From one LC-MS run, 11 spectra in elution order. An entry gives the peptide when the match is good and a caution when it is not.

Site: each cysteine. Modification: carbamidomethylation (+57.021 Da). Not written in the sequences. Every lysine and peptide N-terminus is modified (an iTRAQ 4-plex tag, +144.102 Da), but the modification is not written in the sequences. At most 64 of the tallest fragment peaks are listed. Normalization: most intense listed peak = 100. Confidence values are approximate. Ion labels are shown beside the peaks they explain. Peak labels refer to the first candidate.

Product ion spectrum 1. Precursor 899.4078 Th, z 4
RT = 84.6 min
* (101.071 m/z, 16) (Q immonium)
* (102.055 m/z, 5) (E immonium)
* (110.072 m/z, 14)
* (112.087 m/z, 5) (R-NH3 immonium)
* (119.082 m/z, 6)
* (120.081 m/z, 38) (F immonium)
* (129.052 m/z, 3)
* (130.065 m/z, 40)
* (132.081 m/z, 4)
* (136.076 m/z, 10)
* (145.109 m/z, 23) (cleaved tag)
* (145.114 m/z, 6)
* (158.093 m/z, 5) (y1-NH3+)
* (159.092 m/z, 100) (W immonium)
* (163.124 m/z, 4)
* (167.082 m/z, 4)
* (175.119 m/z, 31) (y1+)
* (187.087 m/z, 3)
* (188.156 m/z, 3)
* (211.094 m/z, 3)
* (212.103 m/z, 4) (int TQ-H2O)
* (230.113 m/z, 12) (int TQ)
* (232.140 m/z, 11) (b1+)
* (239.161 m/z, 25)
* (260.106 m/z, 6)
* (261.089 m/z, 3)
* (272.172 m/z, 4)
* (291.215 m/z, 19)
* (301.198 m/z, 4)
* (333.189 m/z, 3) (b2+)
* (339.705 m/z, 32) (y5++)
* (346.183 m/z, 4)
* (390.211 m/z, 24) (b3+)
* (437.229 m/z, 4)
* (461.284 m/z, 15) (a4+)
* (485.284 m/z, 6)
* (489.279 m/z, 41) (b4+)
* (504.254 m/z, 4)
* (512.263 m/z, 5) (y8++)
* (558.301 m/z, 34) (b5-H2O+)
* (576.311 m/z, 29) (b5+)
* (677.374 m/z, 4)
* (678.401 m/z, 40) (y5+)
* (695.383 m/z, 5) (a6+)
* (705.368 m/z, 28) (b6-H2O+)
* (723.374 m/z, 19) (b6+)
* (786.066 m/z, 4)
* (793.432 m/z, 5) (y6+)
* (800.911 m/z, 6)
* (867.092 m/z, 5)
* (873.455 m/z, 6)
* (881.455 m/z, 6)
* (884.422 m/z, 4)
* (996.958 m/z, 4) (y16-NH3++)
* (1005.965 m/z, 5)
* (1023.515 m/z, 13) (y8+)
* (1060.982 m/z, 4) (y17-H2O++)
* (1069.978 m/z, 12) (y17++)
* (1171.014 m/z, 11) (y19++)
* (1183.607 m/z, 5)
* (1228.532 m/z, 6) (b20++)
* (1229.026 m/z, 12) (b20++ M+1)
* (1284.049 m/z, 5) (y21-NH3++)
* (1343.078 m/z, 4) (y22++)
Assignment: STGVSFWTQDSDENEQERQSDTEDGSSKR at M+1 (95%)
Molecular formula: C140[13C]6H225N43[15N]2O61
Protein: Protein phosphatase 1 regulatory subunit 12A (Ppp1r12a, Q9DBR7)

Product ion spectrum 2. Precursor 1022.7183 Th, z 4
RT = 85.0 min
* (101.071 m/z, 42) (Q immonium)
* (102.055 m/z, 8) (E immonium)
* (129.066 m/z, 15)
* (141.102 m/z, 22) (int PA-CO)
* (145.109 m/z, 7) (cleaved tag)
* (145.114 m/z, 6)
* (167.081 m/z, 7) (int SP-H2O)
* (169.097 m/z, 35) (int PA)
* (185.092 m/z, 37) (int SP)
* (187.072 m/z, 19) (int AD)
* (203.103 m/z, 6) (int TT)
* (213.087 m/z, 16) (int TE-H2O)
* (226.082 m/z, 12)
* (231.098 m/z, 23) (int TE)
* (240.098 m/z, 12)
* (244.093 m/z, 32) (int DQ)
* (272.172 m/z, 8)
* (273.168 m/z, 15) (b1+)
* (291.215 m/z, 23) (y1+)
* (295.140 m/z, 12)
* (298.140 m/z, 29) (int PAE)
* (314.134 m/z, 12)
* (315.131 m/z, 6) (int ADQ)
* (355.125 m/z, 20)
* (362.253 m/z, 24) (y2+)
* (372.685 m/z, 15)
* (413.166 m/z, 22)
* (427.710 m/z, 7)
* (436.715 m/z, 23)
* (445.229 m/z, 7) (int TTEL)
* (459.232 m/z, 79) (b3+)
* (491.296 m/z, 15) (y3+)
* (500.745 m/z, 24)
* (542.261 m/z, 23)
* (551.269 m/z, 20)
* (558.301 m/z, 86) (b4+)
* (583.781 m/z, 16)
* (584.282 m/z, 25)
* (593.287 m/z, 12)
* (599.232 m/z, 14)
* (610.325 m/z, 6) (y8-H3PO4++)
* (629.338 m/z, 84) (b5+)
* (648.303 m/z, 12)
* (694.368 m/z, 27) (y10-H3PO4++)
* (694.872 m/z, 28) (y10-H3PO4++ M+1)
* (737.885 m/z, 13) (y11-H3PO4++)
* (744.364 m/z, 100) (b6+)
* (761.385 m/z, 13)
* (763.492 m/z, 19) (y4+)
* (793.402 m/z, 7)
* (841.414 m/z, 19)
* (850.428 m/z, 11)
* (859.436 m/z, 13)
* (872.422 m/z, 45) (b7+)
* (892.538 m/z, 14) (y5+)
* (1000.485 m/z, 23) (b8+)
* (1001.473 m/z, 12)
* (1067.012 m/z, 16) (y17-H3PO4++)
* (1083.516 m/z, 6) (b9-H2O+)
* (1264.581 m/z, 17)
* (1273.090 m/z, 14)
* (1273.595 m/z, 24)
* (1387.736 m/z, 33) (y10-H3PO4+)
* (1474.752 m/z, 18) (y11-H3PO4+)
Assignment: QADVADQQTTELPAENGETENQSPAS(+79.97)EEEKEAK at M+2 (99%)
Molecular formula: C156[13C]9H266N44[15N]3O71P
Protein: Non-histone chromosomal protein HMG-14 (Hmgn1, P18608)

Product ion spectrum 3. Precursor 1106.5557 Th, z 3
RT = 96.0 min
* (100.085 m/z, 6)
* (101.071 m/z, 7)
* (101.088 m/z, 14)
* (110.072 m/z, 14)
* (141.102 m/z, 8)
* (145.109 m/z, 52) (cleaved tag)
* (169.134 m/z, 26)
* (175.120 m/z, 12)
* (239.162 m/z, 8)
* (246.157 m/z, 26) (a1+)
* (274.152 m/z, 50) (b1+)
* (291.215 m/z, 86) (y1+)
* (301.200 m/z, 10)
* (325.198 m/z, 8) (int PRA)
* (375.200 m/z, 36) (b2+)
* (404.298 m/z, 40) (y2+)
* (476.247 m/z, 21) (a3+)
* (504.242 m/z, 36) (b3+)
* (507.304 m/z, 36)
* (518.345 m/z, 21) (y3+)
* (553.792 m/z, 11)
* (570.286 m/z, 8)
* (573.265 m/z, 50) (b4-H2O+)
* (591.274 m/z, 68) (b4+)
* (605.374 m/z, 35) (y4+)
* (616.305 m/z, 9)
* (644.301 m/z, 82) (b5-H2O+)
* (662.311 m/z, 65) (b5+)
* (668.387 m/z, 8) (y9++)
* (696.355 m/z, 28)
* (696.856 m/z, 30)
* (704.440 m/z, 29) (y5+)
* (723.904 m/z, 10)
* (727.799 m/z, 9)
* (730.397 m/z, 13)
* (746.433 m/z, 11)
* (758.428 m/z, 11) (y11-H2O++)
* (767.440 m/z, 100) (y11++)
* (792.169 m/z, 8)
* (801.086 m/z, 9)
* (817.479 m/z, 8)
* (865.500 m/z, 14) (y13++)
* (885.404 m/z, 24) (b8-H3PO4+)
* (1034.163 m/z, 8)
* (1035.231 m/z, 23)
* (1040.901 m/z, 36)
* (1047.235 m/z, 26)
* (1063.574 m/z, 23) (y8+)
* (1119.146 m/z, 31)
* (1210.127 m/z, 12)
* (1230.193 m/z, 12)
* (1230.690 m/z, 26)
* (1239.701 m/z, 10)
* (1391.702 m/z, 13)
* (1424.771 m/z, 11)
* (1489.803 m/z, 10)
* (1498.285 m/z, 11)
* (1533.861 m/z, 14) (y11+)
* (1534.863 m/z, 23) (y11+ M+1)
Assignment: ETESAPGS(+79.97)PRAVT(+79.97)PVPTKTEEVSNLK at M+1 (99%)
Molecular formula: C128[13C]9H232N35[15N]3O52P2
Protein: La-related protein 1 (Larp1, Q6ZQ58)

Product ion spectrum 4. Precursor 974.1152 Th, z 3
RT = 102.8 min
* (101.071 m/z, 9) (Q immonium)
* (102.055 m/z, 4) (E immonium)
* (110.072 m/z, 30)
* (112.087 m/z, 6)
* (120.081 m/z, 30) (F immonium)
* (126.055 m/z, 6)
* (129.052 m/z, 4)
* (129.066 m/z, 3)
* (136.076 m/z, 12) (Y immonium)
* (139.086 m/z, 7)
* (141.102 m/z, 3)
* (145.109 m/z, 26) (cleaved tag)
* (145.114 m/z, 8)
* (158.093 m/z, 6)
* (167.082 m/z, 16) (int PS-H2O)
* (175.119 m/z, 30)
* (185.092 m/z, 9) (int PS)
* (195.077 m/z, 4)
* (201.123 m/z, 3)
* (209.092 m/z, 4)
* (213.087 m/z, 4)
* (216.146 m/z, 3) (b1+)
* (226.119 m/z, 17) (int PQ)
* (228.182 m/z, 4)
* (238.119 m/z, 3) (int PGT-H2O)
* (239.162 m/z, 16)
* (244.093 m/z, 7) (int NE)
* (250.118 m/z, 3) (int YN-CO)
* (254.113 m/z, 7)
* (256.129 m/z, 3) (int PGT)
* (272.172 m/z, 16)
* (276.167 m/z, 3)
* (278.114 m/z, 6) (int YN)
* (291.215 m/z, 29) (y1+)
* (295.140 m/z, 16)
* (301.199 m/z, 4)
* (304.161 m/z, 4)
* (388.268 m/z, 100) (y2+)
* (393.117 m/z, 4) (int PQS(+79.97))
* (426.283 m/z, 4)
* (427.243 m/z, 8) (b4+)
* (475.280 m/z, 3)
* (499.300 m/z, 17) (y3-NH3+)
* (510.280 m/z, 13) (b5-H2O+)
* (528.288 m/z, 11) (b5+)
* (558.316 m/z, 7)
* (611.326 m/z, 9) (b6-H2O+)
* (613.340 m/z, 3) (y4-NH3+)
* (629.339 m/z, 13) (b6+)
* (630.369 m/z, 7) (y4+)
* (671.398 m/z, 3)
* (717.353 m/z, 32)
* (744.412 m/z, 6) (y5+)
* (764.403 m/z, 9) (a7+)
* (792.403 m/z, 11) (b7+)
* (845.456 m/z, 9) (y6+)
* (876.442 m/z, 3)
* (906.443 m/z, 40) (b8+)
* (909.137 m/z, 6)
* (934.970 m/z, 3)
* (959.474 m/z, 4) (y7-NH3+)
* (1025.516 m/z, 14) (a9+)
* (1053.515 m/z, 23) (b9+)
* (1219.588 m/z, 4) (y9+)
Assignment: AGPGTTYNFPQS(+79.97)PSANEMTNNQPK at M+1 (85%); or AGPGTTYNFPQSPS(+79.97)ANEMTNNQPK at M+1 (15%)
Molecular formula: C116[13C]6H188N33[15N]2O44PS
Protein: Melanoma-associated antigen D1 (Maged1, Q9QYH6)

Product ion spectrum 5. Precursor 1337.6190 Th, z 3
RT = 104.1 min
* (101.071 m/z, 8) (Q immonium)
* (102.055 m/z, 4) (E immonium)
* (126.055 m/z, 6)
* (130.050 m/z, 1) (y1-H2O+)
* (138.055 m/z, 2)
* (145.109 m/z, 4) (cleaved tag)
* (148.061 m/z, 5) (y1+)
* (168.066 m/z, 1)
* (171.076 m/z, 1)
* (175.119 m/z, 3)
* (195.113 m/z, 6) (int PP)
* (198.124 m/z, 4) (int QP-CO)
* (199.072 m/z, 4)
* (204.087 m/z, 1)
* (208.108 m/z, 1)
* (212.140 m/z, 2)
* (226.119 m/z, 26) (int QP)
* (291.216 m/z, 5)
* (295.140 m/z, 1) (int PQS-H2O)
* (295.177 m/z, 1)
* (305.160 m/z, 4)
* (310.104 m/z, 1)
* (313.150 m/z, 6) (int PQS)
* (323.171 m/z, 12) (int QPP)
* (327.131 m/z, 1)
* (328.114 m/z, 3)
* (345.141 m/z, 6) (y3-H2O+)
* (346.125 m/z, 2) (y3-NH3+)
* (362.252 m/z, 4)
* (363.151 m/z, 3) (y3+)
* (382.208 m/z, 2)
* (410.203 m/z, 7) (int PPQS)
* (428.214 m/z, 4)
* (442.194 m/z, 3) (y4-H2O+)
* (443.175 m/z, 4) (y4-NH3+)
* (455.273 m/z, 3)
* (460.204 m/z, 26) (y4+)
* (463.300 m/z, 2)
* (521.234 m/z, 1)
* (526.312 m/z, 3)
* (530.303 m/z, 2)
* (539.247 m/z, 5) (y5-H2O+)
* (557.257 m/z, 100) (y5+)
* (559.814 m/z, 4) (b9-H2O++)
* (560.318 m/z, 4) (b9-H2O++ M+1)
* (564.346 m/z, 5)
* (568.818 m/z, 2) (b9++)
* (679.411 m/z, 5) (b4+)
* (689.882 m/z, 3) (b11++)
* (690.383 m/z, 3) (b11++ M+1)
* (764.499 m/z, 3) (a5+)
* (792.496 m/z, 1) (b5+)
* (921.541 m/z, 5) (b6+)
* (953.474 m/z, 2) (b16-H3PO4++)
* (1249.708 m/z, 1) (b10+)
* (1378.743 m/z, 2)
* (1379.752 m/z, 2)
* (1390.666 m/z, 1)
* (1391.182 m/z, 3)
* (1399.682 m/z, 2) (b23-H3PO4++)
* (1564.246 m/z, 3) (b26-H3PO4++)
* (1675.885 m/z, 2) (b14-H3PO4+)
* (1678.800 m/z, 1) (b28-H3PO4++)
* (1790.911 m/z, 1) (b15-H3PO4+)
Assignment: RQLHIEGASLELS(+79.97)DDDTESKTSDVN(+0.98)DTQPPQSE (60%); or RQLHIEGASLELS(+79.97)DDDTESKTSDVNDTQPPQSE at M+1 (20%)
Protein: Myosin-10 (Myh10, Q61879)

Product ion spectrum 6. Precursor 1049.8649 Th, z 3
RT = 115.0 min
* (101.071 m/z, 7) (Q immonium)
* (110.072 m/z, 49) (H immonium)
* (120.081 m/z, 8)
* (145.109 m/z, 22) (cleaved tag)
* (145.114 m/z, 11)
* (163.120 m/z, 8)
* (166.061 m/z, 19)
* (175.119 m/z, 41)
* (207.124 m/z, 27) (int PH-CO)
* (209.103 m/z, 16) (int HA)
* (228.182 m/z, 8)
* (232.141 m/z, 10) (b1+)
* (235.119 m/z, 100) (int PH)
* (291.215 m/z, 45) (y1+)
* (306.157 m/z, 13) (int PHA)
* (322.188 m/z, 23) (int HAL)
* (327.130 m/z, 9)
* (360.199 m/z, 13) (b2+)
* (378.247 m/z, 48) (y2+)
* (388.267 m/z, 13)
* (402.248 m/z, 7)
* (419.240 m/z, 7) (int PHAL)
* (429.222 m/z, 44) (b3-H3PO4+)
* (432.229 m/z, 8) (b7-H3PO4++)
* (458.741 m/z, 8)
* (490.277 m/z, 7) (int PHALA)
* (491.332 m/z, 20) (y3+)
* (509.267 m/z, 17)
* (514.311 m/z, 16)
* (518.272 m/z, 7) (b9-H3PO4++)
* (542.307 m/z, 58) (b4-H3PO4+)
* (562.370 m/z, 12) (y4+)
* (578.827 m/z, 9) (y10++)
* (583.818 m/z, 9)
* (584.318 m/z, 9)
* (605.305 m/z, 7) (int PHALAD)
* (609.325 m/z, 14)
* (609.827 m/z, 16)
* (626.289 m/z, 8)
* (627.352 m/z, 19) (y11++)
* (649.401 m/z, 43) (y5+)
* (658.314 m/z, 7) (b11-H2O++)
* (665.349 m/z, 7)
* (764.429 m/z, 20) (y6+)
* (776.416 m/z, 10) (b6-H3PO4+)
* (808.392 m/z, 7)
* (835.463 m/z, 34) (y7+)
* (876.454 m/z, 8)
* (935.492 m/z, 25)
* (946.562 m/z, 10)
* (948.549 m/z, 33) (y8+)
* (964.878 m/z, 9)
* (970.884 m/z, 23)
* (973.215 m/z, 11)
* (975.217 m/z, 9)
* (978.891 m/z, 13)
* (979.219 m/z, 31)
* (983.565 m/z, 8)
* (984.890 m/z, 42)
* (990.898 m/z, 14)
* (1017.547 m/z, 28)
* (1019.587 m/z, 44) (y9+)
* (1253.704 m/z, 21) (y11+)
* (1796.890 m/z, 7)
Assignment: SQS(+79.97)LPHSATVTLSGTSDPHALADSALSK at M+1 (98%)
Molecular formula: C125[13C]6H217N36[15N]2O49P
Protein: TBC1 domain family member 22A (Tbc1d22a, Q8R5A6)

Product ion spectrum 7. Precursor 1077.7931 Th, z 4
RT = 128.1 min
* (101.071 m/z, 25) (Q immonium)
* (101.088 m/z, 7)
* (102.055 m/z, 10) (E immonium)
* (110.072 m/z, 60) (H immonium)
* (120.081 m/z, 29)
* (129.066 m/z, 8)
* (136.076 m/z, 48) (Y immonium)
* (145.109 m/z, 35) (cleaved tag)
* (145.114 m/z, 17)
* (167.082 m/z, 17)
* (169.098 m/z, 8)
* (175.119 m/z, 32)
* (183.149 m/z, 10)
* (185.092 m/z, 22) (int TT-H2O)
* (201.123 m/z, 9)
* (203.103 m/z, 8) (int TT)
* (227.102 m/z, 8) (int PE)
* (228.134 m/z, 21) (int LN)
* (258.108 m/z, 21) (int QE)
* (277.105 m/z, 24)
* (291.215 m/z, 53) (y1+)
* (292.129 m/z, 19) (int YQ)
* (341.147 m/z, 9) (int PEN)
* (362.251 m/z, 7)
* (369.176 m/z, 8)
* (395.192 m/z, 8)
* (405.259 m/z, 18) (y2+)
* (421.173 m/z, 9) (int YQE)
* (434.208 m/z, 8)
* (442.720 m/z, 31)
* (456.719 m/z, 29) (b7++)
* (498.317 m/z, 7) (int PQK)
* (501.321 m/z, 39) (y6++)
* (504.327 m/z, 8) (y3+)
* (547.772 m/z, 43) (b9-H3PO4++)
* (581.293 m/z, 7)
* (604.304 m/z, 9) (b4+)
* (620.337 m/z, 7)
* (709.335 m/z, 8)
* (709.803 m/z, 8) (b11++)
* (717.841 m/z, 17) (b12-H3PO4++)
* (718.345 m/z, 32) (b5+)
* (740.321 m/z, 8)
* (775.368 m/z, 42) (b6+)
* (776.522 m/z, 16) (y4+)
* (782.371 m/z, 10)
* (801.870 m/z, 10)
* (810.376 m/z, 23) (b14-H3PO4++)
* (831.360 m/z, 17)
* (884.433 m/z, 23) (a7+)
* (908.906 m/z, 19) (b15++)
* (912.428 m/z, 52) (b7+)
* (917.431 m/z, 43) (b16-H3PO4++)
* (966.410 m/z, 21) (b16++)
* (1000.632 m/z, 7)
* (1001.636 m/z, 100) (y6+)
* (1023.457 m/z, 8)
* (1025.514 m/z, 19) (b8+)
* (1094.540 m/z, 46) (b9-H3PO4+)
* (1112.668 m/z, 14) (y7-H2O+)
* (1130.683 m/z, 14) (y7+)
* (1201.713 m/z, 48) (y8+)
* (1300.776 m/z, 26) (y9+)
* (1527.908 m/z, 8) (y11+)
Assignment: TTQENGHIS(+79.97)PENQGVDITTYQELNLVAEPQKVNK at M+1 (85%); or TTQENGHIS(+79.97)PENQGVDITTYQ(+0.98)ELNLVAEPQKVNK (5%)
Molecular formula: C174[13C]9H297N49[15N]3O65P
Protein: Condensin complex subunit 2 (Ncaph, Q8C156)

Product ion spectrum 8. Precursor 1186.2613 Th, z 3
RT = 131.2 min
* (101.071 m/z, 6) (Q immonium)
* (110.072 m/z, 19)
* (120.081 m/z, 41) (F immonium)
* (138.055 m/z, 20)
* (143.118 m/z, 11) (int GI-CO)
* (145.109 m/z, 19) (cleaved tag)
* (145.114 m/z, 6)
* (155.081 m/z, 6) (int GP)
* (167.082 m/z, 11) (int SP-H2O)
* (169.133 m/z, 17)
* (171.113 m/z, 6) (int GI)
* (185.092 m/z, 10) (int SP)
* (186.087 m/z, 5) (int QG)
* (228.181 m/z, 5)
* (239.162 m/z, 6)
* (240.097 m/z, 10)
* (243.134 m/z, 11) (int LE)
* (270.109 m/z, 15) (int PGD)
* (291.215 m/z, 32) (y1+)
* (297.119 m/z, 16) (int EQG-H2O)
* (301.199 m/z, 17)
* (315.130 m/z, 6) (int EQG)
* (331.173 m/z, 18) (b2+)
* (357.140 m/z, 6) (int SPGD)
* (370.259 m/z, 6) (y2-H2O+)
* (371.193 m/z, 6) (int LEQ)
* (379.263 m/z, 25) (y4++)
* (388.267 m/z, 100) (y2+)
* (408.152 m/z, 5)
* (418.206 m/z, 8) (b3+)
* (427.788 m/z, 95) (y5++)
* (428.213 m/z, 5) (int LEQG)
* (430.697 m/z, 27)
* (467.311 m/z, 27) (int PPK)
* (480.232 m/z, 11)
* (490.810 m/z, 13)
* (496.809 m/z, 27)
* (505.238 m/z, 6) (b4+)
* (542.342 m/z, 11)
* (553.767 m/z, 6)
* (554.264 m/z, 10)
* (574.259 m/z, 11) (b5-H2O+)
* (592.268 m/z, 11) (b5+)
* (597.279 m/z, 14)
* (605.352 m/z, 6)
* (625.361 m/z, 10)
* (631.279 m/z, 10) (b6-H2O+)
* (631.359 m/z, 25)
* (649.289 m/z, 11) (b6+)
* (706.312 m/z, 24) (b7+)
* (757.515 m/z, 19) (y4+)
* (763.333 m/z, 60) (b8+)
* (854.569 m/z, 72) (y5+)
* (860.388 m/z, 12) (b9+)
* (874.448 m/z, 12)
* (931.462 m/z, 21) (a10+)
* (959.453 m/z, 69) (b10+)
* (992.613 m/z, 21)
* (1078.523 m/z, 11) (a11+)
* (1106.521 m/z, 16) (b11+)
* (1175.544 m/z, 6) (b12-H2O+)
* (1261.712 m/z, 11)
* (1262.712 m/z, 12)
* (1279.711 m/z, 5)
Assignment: ADSSSGGGPVFSSTGILEQGLSPGDSS(+79.97)PPKPK at M+1 (65%); or ADSSSGGGPVFSSTGILEQGLS(+79.97)PGDSSPPKPK at M+1 (10%); or ADSSSGGGPVFSSTGILEQGLSPGDS(+79.97)SPPKPK at M+1 (5%)
Protein: Rho GTPase-activating protein 17 (Arhgap17, Q3UIA2)

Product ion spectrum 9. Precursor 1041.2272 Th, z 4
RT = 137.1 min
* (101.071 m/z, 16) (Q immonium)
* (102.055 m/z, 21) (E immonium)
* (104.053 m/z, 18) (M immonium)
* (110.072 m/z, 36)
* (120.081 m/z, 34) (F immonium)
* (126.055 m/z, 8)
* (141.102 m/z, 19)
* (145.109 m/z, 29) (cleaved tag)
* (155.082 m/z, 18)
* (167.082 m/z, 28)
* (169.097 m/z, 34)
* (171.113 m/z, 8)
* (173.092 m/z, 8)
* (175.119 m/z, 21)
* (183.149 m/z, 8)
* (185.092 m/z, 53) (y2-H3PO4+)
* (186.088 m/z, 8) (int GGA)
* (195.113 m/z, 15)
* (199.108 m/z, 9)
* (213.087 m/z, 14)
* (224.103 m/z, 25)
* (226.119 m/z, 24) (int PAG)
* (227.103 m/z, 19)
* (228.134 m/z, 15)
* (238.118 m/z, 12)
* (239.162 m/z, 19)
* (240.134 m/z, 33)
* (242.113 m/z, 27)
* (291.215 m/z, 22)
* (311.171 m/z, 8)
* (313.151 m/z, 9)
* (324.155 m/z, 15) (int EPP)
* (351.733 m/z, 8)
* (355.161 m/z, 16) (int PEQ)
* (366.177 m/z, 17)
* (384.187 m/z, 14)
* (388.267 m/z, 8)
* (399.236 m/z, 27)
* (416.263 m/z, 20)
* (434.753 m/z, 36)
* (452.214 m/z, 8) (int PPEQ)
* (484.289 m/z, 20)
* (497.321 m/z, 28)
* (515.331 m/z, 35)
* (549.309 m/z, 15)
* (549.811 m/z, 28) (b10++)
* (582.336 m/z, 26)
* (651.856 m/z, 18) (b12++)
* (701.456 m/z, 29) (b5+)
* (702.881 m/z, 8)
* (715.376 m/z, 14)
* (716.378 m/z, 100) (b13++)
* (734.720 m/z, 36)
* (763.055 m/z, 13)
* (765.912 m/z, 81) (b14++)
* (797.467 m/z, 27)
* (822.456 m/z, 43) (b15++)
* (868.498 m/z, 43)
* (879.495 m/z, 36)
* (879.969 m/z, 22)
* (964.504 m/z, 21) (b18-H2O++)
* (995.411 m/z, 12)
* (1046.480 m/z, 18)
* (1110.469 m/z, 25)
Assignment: VGGAKPAGGDFGEVLNSTANATSTM(+15.99)TTEPPPEQMTES(+79.97)P at M+1 (40%)

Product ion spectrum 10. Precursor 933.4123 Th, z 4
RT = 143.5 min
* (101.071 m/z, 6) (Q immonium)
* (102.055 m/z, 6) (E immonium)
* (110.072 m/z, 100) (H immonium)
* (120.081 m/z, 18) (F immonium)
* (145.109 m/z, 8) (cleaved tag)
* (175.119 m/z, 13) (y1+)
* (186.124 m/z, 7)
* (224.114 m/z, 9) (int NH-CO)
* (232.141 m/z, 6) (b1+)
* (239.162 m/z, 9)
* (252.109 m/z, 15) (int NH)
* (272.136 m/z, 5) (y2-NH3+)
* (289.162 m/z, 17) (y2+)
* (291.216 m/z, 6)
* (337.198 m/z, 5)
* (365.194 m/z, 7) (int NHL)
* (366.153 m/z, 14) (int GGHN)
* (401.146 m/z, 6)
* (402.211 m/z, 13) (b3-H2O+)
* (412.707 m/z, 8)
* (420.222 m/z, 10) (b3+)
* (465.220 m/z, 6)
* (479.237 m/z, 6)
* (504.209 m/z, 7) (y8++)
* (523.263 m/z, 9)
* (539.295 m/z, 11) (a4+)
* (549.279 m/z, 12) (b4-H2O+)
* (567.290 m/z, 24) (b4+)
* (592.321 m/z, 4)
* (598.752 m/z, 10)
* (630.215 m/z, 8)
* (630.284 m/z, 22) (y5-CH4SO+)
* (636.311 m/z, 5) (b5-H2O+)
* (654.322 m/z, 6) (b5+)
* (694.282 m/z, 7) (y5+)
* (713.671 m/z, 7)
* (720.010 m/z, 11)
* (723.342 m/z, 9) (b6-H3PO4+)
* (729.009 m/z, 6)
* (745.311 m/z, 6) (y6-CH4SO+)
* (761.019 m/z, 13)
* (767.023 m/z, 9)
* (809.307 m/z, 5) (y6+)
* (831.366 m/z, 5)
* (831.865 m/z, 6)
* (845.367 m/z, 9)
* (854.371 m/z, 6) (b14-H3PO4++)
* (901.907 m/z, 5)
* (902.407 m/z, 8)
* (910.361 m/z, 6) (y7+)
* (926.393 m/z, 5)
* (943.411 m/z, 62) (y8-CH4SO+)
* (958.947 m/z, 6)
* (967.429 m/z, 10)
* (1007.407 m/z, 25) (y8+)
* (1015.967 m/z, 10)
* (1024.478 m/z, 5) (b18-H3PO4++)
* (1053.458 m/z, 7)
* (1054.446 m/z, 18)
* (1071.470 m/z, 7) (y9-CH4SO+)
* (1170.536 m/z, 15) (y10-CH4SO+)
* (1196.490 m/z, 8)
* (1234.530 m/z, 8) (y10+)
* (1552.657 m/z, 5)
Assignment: SSTFSS(+79.97)FDNDIENHLIGGHNVVQPTDM(+15.99)EENR at M+1 (75%); or SSTFSS(+79.97)FDNDIENHLIGGHN(+0.98)VVQPTDM(+15.99)EENR (10%)
Protein: TBC1 domain family member 1 (Tbc1d1, Q60949)

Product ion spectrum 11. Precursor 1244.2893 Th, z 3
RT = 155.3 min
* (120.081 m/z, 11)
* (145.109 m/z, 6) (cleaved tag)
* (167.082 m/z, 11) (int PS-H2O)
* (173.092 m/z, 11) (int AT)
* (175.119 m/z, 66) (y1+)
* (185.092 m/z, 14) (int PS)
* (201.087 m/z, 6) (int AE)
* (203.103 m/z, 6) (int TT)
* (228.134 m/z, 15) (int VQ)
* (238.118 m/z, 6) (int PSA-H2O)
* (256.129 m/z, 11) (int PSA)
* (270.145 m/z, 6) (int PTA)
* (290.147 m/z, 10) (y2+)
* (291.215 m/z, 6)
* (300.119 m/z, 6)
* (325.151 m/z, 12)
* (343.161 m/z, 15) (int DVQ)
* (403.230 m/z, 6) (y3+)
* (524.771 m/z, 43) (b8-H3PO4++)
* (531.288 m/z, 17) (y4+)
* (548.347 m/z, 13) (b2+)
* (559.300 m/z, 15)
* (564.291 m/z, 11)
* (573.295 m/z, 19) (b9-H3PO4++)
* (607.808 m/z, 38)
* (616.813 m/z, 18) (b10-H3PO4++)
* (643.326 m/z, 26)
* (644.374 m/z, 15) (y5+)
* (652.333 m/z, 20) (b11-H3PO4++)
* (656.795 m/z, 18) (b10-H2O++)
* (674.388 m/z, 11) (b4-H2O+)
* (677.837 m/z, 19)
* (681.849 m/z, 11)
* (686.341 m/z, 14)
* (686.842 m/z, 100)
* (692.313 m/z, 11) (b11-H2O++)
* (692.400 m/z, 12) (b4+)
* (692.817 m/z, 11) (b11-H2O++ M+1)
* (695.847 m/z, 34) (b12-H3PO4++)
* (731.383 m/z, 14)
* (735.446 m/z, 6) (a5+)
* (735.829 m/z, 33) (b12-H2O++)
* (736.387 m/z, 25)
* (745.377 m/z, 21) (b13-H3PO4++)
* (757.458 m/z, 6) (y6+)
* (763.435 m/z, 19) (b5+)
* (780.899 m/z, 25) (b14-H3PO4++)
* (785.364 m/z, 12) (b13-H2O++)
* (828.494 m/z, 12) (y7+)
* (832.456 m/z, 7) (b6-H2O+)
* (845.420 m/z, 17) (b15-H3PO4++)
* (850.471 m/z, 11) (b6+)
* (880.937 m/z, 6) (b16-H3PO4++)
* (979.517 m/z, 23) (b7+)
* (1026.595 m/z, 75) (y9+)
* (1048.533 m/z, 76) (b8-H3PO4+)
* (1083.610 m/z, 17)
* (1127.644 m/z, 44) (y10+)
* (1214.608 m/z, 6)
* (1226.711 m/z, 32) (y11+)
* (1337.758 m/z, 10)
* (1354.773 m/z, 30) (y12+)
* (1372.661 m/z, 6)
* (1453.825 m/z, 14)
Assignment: MKGSASES(+79.97)PSASVAEATTTDVQVTPTALLQLDR at M+1 (99%)
Molecular formula: C148[13C]6H262N41[15N]2O59PS
Protein: Ribosomal L1 domain-containing protein 1 (Rsl1d1, Q8BVY0)

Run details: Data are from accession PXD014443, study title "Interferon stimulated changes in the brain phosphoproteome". The material is from Mus musculus. Conditions of this sample: material: primary astrocytes; extract: singly phosphorylated peptides; fraction: 2. Enzyme: trypsin. The data come from Q Exactive.